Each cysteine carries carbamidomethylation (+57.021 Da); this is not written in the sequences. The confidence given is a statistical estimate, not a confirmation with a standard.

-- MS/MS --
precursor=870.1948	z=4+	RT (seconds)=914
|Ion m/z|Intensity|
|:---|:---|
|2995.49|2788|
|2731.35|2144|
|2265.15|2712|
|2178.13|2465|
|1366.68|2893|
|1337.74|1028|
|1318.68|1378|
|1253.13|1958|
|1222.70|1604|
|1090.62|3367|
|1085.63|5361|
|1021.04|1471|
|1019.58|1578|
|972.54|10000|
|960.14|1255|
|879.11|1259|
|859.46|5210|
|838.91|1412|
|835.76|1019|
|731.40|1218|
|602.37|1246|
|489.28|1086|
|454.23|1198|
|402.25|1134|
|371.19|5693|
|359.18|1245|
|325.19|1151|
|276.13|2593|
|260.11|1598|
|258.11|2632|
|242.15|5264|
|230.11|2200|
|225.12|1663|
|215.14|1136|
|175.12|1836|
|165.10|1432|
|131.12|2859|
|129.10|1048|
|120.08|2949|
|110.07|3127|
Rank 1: IQELTQMLQESHSSLVSTNEHLLQELSQVR
Chance of being right: 0.90
Elemental formula: C147H245N43O52S | Calculated monoisotopic mass: 3476.7569 Da | Share of listed intensity explained: 55% | Cleavages seen: 11 of 29 | Measured neutral mass: 3476.750 Da
Identified fragments:
175.12: y1
402.25: y3
489.28: y4
602.37: y5
731.40: y6
859.46: y7
972.54: y8
1085.63: y9
1222.70: y10
242.15: b2
371.19: b3
225.12: b2-NH3
215.14: internal LT
230.11: internal TQ
258.11: internal QE
260.11: internal QM
110.07: imm. H

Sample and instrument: The protease here was trypsin. Acquisition instrument: Orbitrap Fusion Lumos.